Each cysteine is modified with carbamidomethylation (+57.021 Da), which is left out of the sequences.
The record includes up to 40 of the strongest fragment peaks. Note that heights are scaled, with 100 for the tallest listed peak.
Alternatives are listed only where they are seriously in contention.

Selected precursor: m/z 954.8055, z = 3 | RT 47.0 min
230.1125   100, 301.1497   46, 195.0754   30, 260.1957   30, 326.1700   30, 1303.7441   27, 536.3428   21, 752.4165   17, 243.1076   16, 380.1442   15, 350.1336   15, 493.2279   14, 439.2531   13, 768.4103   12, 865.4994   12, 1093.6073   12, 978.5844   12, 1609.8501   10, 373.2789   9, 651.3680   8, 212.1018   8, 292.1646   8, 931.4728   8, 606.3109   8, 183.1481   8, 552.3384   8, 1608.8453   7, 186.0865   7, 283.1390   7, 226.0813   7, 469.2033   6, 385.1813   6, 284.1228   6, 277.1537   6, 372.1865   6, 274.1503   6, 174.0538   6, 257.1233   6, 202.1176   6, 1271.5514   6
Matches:
1) TQAANQSFDYKSW[+31.9898]PLDLLTDYIIK (confidence 0.85)
Calculated mass: 2861.4123 Da; Backbone bonds with an ion: 13 of 23; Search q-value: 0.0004; Precursor neutral mass: 2861.395 Da; Order taken from the database: T1-Q2, N5-K11, S12-W13, P14-L15, I23-K24
Interpreted peaks:
m/z 260.1957: y(2) +IK
m/z 373.2789: y(3) +I
m/z 536.3428: y(4) +Y
m/z 651.3680: y(5) +D
m/z 752.4165: y(6) +T
m/z 865.4994: y(7) +L
m/z 978.5844: y(8) +L
m/z 1093.6073: y(9) +D
m/z 1303.7441: y(11) +PL
m/z 1608.8453: y(13) +SW[+31.9898]
m/z 230.1125: b(2) +TQ
m/z 301.1497: b(3) +A
m/z 372.1865: b(4) +A
m/z 212.1018: b(2)-H2O
m/z 283.1390: b(3)-H2O
m/z 284.1228: b(3)-NH3
m/z 469.2033: b(5)-NH3
m/z 202.1176: a(2)
m/z 186.0865: int. AN
m/z 243.1076: int. NQ
m/z 257.1233: int. AAN
m/z 277.1537: int. YI
m/z 292.1646: int. YK
m/z 326.1700: int. PLD
m/z 350.1336: int. SFD
m/z 380.1442: int. TDY
m/z 385.1813: int. QAAN
m/z 439.2531: int. PLDL
m/z 493.2279: int. LTDY
m/z 552.3384: int. PLDLL
m/z 1609.8501: y(13) isotope

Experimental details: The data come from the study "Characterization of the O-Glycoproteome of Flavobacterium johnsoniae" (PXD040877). Sample source (organism): Flavobacterium johnsoniae UW101. Recorded for this sample: strain: UW101; material: soluble fraction; extract: SDS-PAGE gel bands, trypsin digest. The proteins underwent trypsin digestion. Measurements were performed with Orbitrap Fusion Lumos as the instrument.